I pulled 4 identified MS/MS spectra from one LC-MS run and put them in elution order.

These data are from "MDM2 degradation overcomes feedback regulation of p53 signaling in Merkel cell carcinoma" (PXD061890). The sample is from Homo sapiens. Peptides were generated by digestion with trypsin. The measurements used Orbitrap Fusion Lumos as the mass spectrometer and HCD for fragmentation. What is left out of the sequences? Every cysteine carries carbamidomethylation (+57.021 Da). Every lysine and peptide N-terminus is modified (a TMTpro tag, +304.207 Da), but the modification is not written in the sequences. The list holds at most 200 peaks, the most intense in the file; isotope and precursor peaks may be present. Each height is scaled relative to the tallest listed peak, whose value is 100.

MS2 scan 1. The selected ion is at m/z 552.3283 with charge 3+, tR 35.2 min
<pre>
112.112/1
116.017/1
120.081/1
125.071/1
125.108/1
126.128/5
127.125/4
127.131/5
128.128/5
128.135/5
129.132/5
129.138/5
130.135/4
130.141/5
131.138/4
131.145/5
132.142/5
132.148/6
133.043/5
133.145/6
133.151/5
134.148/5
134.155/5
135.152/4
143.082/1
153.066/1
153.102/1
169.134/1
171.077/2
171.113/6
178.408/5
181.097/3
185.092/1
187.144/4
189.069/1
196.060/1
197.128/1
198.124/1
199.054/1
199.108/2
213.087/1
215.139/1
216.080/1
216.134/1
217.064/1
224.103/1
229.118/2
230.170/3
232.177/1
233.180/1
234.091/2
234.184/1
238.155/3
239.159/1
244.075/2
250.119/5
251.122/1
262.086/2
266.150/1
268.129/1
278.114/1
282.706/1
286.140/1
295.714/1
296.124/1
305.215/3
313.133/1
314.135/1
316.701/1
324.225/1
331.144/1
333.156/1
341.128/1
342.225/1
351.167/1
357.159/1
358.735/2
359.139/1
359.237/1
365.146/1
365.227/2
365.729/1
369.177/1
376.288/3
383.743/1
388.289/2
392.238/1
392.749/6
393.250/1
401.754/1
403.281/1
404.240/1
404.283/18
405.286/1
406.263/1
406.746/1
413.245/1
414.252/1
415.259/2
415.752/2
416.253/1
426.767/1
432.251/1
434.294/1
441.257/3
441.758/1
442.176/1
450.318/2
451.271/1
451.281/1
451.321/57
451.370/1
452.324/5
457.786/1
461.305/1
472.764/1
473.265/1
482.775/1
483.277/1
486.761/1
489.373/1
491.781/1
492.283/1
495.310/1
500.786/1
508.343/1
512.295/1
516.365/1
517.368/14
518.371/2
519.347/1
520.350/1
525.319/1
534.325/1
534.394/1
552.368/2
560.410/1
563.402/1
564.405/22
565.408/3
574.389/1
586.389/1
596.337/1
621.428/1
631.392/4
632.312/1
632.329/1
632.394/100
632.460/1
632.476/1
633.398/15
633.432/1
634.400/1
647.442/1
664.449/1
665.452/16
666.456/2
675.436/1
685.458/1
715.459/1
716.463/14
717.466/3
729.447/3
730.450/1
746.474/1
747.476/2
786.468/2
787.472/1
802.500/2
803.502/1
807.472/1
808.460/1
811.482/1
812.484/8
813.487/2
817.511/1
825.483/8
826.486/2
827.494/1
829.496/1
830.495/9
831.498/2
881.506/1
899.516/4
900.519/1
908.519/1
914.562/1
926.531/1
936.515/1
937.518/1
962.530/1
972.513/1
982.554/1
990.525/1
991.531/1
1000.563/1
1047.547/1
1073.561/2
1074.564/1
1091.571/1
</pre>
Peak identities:
632.394 → b3
451.321 → y1
564.405 → y2
404.283 → b1
665.452 → y3
633.398 → b3 M+1
517.368 → b2
830.495 → b5
812.484 → b5-H2O
825.483 → y4
171.113 → PT-CO internal
132.148 → tag reporter
133.145 → tag reporter
133.151 → tag reporter
126.128 → tag reporter
452.324 → y1 M+1
127.131 → tag reporter
132.142 → tag reporter
129.132 → tag reporter
130.141 → tag reporter
128.135 → tag reporter
131.145 → tag reporter
129.138 → tag reporter
134.148 → tag reporter
134.155 → tag reporter
128.128 → tag reporter
133.043 → imm. C(cam)
127.125 → tag reporter
130.135 → tag reporter
131.138 → tag reporter
135.152 → tag reporter
187.144 → TI-CO internal
305.215 → cleaved tag
376.288 → a1
565.408 → y2 M+1
181.097 → PT-H2O internal
729.447 → b4
666.456 → y3 M+1
831.498 → b5 M+1
1073.561 → b7-H2O
234.091 → TC-CO internal
199.108 → PT internal
229.118 → LD internal
813.487 → b5-H2O M+1
244.075 → TC-H2O internal
802.500 → a5
262.086 → TC internal
518.371 → b2 M+1
826.486 → y4 M+1
647.442 → y3-H2O
405.286 → b1 M+1
926.531 → y5
807.472 → y4-H2O
990.525 → b6
1091.571 → b7
296.124 → DPT-H2O internal
282.706 → y2^2
1074.564 → b7-H2O M+1
404.240 → y4-H2O^2
185.092 → DP-CO internal
341.128 → PTC-H2O internal
314.135 → DPT internal
413.245 → y4^2
489.373 → a2
962.530 → a6
808.460 → y4-NH3
434.294 → y1-NH3
827.494 → y4 M+2
359.139 → PTC internal
730.450 → b4 M+1
324.225 → y3-H2O^2
215.139 → TI internal
213.087 → DP internal
803.502 → a5 M+1
908.519 → y5-H2O
634.400 → b3 M+2
991.531 → b6 M+1
197.128 → TI-H2O internal
972.513 → b6-H2O
512.295 → y6^2
Suggested sequence: VLDPTCTIK [secure, 99%]
Theoretical neutral mass: 1653.9621 Da
Error: +0.6 ppm
Intensity explained: 77%

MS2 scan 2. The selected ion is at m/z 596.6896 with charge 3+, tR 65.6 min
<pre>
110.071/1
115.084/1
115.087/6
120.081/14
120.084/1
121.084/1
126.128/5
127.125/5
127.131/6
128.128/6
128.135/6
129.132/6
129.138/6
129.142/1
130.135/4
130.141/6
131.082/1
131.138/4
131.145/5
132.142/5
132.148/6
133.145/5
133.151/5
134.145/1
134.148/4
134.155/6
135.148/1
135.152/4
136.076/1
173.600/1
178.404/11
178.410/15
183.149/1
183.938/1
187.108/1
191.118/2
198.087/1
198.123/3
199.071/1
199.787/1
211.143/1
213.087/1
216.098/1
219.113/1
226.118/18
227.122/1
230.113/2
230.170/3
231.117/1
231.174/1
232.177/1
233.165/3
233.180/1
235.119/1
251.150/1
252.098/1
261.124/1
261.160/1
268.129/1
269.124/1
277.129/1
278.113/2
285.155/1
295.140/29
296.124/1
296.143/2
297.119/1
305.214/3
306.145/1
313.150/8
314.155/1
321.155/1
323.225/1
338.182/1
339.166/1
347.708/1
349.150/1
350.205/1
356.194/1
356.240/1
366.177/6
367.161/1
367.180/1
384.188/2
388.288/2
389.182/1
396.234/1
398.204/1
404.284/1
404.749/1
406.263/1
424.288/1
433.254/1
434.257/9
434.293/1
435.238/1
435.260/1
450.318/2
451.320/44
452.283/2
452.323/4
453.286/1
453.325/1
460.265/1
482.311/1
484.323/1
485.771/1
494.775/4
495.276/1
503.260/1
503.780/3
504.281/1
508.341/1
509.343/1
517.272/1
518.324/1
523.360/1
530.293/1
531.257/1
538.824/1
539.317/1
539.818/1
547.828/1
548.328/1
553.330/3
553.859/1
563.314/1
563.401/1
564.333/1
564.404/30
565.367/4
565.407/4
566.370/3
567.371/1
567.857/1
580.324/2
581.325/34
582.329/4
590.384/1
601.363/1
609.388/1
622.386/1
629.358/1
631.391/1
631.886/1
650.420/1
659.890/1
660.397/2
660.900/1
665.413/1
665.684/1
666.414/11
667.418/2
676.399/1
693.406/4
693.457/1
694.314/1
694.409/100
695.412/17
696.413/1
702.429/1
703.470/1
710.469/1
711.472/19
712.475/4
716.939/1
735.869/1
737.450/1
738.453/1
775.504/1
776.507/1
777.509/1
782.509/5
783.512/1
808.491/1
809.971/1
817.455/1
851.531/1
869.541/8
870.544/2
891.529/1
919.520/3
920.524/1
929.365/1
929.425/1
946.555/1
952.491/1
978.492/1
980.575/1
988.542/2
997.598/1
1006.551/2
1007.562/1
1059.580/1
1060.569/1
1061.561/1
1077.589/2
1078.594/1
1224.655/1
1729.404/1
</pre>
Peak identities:
694.409 → b3
451.320 → y1
581.325 → b2
564.404 → y2
295.140 → PQS-H2O internal
711.472 → y3
226.118 → PQ internal
695.412 → b3 M+1
120.081 → imm. F
666.414 → a3
434.257 → b1
313.150 → PQS internal
869.541 → y5
134.155 → tag reporter
127.131 → tag reporter
130.141 → tag reporter
132.148 → tag reporter
128.128 → tag reporter
128.135 → tag reporter
129.138 → tag reporter
129.132 → tag reporter
126.128 → tag reporter
133.151 → tag reporter
131.145 → tag reporter
133.145 → tag reporter
127.125 → tag reporter
132.142 → tag reporter
782.509 → y4
134.148 → tag reporter
582.329 → b2 M+1
130.135 → tag reporter
131.138 → tag reporter
135.152 → tag reporter
712.475 → y3 M+1
452.323 → y1 M+1
565.407 → y2 M+1
553.330 → a2
919.520 → b5
233.165 → FL-CO internal
305.214 → cleaved tag
198.123 → PQ-CO internal
296.143 → PQS-H2O internal M+1
667.418 → a3 M+1
870.544 → y5 M+1
1077.589 → b7
988.542 → b6-H2O
191.118 → AF-CO internal
384.188 → PQSA internal
1006.551 → b6
676.399 → b3-H2O
406.263 → a1
1059.580 → b7-H2O
920.524 → b5 M+1
435.260 → b1 M+1
227.122 → PQ internal M+1
980.575 → y6-NH3
198.087 → QS-H2O internal
306.145 → SAF internal
121.084 → imm. F M+1
216.098 → QS internal
531.257 → PQSAF internal
783.512 → y4 M+1
891.529 → a5
434.293 → y1-NH3
356.240 → y3^2
696.413 → b3 M+2
219.113 → AF internal
183.149 → LP-CO internal
997.598 → y6
563.314 → b2-H2O
539.317 → y7-NH3^2
538.824 → y7-H2O^2
693.457 → y3-H2O
261.160 → FL internal
1224.655 → b8
1060.569 → b7-NH3
851.531 → y5-H2O
1007.562 → b6 M+1
539.818 → y7-NH3^2 M+1
1078.594 → b7 M+1
547.828 → y7^2
135.148 → tag reporter
548.328 → y7^2 M+1
134.145 → tag reporter
453.325 → y1 M+2
314.155 → PQS internal M+1
211.143 → LP internal
129.142 → tag reporter
Suggested sequence: EFLPQSAFLK [secure, 99%]
Theoretical neutral mass: 1787.0479 Da
Error: -0.5 ppm
Intensity explained: 79%

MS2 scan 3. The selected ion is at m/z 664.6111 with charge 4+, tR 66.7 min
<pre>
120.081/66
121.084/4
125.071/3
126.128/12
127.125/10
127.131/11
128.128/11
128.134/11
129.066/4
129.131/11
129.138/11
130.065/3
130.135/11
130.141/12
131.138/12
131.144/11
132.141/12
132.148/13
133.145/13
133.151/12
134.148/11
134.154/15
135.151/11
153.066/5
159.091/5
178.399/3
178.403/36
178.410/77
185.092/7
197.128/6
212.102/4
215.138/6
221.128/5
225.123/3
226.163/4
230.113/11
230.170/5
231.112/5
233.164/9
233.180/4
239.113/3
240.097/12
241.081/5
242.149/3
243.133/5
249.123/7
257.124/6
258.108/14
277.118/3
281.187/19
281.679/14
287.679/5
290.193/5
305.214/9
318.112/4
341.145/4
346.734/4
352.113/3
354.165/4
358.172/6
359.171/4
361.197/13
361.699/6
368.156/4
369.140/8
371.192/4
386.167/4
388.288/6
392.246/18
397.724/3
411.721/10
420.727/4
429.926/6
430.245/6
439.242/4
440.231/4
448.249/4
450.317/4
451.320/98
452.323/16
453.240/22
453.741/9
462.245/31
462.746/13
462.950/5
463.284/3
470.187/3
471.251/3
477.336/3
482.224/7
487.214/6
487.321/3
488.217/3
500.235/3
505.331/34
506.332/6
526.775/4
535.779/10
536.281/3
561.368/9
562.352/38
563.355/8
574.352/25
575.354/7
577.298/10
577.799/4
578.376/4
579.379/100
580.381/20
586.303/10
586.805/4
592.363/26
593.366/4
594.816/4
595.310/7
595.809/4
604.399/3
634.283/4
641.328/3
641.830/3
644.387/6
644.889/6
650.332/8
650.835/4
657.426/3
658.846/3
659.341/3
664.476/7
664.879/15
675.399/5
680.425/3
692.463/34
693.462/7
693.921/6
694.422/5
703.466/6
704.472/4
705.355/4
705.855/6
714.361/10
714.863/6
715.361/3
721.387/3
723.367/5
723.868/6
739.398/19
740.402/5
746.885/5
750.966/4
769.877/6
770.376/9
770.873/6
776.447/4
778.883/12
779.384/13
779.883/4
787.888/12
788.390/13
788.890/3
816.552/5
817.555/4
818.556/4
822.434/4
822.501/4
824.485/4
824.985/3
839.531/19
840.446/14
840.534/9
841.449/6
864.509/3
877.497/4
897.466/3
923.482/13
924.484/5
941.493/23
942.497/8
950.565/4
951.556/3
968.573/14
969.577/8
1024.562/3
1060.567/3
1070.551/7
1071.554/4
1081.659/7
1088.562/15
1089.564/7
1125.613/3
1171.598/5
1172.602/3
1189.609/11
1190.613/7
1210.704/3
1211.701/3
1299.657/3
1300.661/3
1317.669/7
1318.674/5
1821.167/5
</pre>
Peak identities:
579.379 → y2
451.320 → y1
120.081 → imm. F
562.352 → y2-NH3
692.463 → y3
505.331 → b2
592.363 → b3
574.352 → b3-H2O
941.493 → b6
580.381 → y2 M+1
739.398 → b4
839.531 → y4
392.246 → b1
452.323 → y1 M+1
1088.562 → b7
134.154 → tag reporter
968.573 → y5
258.108 → QE internal
281.679 → y2-NH3^2
840.446 → b5
132.148 → tag reporter
133.145 → tag reporter
923.482 → b6-H2O
130.141 → tag reporter
132.141 → tag reporter
133.151 → tag reporter
126.128 → tag reporter
240.097 → QE-H2O internal
131.138 → tag reporter
127.131 → tag reporter
131.144 → tag reporter
129.138 → tag reporter
135.151 → tag reporter
230.113 → TQ internal
134.148 → tag reporter
128.134 → tag reporter
129.131 → tag reporter
128.128 → tag reporter
130.135 → tag reporter
1189.609 → b8
127.125 → tag reporter
305.214 → cleaved tag
840.534 → y4 M+1
561.368 → y2-H2O
563.355 → y2-NH3 M+1
942.497 → b6 M+1
969.577 → y5 M+1
1317.669 → b9
693.462 → y3 M+1
1081.659 → y6
1190.613 → b8 M+1
1089.564 → b7 M+1
249.123 → TF internal
575.354 → b3-H2O M+1
1070.551 → b7-H2O
487.214 → TQQE internal
506.332 → b2 M+1
358.172 → TQQ internal
257.124 → QQ internal
215.138 → EI-CO internal
841.449 → b5 M+1
675.399 → b4-CH4SO
243.133 → EI internal
1171.598 → b8-H2O
290.193 → y2^2
231.112 → TF-H2O internal
740.402 → b4 M+1
221.128 → TF-CO internal
1318.674 → b9 M+1
924.484 → b6-H2O M+1
371.192 → QEI internal
822.434 → b5-H2O
593.366 → b3 M+1
950.565 → y5-H2O
386.167 → QQE internal
121.084 → imm. F M+1
368.156 → QQE-H2O internal
822.501 → y4-NH3
877.497 → b6-CH4SO
212.102 → TQ-H2O internal
226.163 → y1^2
1071.554 → b7-H2O M+1
346.734 → y3^2
776.447 → b5-CH4SO
500.235 → QEIE internal
1299.657 → b9-H2O
487.321 → b2-H2O
488.217 → TQQE internal M+1
1060.567 → a7
225.123 → EI-H2O internal
1024.562 → b7-CH4SO
242.149 → LQ internal
1172.602 → b8-H2O M+1
477.336 → a2
1210.704 → y7
1211.701 → y7 M+1
721.387 → b4-H2O
1125.613 → b8-CH4SO
277.118 → EF internal
951.556 → y5-NH3
1300.661 → b9-H2O M+1
Suggested sequence: SISM[+15.9949]TTFTQQEIEFLQK [secure, 99%]
Theoretical neutral mass: 2654.4123 Da
Error: +1.1 ppm
Intensity explained: 62%

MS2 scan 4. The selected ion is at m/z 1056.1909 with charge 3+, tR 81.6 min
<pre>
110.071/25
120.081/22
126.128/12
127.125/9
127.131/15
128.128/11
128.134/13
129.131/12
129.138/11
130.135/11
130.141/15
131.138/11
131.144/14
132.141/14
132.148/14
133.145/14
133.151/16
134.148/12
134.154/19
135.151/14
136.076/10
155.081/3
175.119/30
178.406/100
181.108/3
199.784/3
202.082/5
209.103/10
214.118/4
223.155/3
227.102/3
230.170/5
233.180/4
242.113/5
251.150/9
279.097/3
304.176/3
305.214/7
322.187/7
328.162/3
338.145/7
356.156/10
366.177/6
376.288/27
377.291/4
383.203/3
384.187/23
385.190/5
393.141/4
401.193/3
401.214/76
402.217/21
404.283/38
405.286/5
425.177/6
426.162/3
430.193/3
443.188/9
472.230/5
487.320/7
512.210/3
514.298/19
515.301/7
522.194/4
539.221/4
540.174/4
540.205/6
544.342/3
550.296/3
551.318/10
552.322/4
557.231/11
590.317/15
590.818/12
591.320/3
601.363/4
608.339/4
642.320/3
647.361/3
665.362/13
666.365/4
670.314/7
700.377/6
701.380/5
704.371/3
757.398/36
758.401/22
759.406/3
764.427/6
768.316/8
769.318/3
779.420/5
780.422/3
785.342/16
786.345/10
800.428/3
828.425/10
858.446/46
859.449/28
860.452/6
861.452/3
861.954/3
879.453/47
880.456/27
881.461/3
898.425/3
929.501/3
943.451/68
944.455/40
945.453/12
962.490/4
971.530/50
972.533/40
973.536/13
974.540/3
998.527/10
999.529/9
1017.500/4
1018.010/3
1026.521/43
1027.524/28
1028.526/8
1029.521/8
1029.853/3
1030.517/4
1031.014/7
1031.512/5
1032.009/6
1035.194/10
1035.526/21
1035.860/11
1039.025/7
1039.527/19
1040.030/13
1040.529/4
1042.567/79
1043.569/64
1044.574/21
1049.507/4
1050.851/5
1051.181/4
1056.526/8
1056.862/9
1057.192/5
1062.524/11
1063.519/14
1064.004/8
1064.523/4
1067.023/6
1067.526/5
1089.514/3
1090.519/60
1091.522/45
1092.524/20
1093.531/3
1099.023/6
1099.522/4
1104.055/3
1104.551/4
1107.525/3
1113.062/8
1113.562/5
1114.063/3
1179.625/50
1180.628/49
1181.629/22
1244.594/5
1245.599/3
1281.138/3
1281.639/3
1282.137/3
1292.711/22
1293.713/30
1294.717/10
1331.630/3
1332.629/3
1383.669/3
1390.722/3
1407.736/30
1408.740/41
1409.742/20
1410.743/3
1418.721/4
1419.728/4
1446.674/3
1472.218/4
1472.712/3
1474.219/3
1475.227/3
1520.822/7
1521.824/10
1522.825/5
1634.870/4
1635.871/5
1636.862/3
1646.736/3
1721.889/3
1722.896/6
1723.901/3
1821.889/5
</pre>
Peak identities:
1042.567 → y9
401.214 → y3
943.451 → b6
1043.569 → y9 M+1
1090.519 → b7
971.530 → y8
1179.625 → y10
1180.628 → y10 M+1
879.453 → b6-CH4SO
858.446 → y7
1091.522 → b7 M+1
1026.521 → b7-CH4SO
1408.740 → y12 M+1
972.533 → y8 M+1
944.455 → b6 M+1
404.283 → b1
757.398 → y6
175.119 → y1
1293.713 → y11 M+1
1407.736 → y12
859.449 → y7 M+1
1027.524 → b7-CH4SO M+1
376.288 → a1
880.456 → b6-CH4SO M+1
110.071 → imm. H
384.187 → y3-NH3
1292.711 → y11
758.401 → y6 M+1
1181.629 → y10 M+2
120.081 → imm. F
1044.574 → y9 M+2
402.217 → y3 M+1
1092.524 → b7 M+2
1409.742 → y12 M+2
134.154 → tag reporter
514.298 → y4
133.151 → tag reporter
590.317 → y10^2
127.131 → tag reporter
130.141 → tag reporter
133.145 → tag reporter
132.141 → tag reporter
132.148 → tag reporter
135.151 → tag reporter
1063.519 → a7 M+1
131.144 → tag reporter
128.134 → tag reporter
665.362 → b4
973.536 → y8 M+2
134.148 → tag reporter
945.453 → b6 M+2
129.131 → tag reporter
590.818 → y10^2 M+1
126.128 → tag reporter
130.135 → tag reporter
129.138 → tag reporter
557.231 → PGSNSN internal
131.138 → tag reporter
128.128 → tag reporter
1062.524 → a7
551.318 → b2
1294.717 → y11 M+2
209.103 → HA internal
136.076 → imm. Y
356.156 → PGSN internal
1521.824 → y13 M+1
828.425 → b5
251.150 → LH internal
443.188 → PGSNS internal
127.125 → tag reporter
1028.526 → b7-CH4SO M+2
1029.521 → b7-CH4SO M+3
322.187 → LHA internal
487.320 → b2-CH4SO
515.301 → y4 M+1
1039.025 → y19^2
305.214 → cleaved tag
1520.822 → y13
860.452 → y7 M+2
764.427 → b5-CH4SO
366.177 → DLH internal
700.377 → y5
202.082 → SN internal
405.286 → b1 M+1
701.380 → y5 M+1
1635.871 → y14 M+1
242.113 → PGS internal
1522.825 → y13 M+2
1244.594 → b9
385.190 → y3-NH3 M+1
1104.551 → y20-NH3^2 M+1
601.363 → b4-CH4SO
608.339 → b3
393.141 → GGYD internal
1634.870 → y14
666.365 → b4 M+1
552.322 → b2 M+1
377.291 → a1 M+1
1064.523 → a7 M+2
1636.862 → y14 M+2
759.406 → y6 M+2
591.320 → y10^2 M+2
1410.743 → y12 M+3
1332.629 → b10 M+1
1104.055 → y20-NH3^2
227.102 → PE internal
800.428 → a5
181.108 → HA-CO internal
383.203 → y3-H2O
155.081 → PG internal
279.097 → YD internal
430.193 → SNID internal
881.461 → b6-CH4SO M+2
223.155 → LH-CO internal
1089.514 → b18-H2O^2
704.371 → y12^2
1390.722 → y12-NH3
1093.531 → b7 M+3
1383.669 → b23^2
1721.889 → y15
1245.599 → b9 M+1
1646.736 → b13
974.540 → y8 M+3
861.452 → y7 M+3
1331.630 → b10
544.342 → b3-CH4SO
Suggested sequence: VM[+15.9949]GGYDFPGSNSNIDLHALTGWIPER [secure, 99%]
Theoretical neutral mass: 3165.5514 Da
Error: -0.2 ppm
Intensity explained: 80%